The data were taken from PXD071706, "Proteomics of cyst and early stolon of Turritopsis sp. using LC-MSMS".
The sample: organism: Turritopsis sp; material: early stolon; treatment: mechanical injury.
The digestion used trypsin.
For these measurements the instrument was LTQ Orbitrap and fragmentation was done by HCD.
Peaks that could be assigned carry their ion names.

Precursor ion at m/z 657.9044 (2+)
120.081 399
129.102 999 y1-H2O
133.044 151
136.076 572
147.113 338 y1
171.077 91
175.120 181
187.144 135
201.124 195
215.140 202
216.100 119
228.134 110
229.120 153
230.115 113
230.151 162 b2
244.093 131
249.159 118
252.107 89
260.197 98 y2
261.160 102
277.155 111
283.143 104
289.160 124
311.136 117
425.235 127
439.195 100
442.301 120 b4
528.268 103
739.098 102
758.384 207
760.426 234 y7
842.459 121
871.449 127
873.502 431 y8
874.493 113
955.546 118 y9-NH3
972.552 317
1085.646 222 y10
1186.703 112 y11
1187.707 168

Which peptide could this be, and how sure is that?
{"KTLVLLDNASIK": "almost certain, 99%"}

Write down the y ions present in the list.
y1, y2, y7, y8, y10 and y11.

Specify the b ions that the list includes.
b2 and b4.

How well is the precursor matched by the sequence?
The m/z calculates to 657.9032, so the error is +1.8 ppm.

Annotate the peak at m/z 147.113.
m/z 147.113: y1, the last residue (K), charge 1+.